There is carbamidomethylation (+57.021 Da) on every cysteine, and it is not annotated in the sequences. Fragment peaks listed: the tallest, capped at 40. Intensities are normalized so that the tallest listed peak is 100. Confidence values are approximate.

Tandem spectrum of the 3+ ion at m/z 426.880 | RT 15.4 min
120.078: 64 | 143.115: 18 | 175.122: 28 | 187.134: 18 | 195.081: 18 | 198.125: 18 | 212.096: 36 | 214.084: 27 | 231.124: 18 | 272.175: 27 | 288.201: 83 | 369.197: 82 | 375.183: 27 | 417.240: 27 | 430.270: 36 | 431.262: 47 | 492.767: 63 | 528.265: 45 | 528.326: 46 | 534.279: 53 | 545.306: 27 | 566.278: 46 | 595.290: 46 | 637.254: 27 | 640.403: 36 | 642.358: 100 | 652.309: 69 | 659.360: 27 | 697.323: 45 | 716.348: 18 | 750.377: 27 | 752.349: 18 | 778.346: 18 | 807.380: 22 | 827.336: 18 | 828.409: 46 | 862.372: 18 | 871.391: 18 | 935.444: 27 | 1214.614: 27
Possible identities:
#1 FM(ox)ARDPQELR	confident, 99%
PTMs: oxidation on M2
Calculated mass: 1277.6187 Da
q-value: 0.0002
Measured neutral mass: 1277.618 Da
Marked peaks:
mz,ion
120.078,Imm-F
175.122,y1
288.201,y2
375.183,int. M(ox)AR
417.240,y3
492.767,y8^2
534.279,y9-64^2
545.306,y4
566.278,y9^2
642.358,y5
862.372,b7

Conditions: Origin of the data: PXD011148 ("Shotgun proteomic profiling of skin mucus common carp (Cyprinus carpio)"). The biological source of the sample is Cyprinus carpio. Recorded for this sample: material: skin mucus; treatment: non-exposed control; group: non-exposed control. Enzymatic digestion was performed using trypsin. The instrument was TripleTOF 5600.